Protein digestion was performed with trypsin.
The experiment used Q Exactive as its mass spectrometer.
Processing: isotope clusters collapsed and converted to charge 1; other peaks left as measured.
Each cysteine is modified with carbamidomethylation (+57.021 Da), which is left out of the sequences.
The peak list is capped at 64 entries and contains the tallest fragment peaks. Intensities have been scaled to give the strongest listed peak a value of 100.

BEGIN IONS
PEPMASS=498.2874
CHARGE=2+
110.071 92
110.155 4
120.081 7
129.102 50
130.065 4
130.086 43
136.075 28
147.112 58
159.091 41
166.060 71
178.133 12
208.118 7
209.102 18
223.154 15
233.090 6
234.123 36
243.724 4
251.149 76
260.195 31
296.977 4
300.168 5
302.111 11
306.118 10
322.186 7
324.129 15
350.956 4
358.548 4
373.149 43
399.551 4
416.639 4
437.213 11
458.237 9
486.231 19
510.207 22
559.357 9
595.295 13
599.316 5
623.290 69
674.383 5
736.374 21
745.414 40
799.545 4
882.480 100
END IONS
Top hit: IHADWIIK, probability 99%
Modifications: none
Intensity explained: 78%
Bond coverage: 7 of 7
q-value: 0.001
Observed mass: 994.560 Da
Stretches of unproven order: none
Fragment annotation: 110.071 H immonium | 129.102 y1-H2O | 130.086 y1-NH3 | 147.112 y1 | 159.091 W immonium | 209.102 HA internal | 223.154 a2 | 251.149 b2 | 260.195 y2 | 300.168 WI internal | 302.111 DW internal | 322.186 b3 | 324.129 HAD internal | 373.149 ADW internal | 437.213 b4 | 486.231 ADWI internal | 510.207 HADW internal | 559.357 y4 | 595.295 a5 | 623.290 b5 | 674.383 y5 | 736.374 b6 | 745.414 y6 | 882.480 y7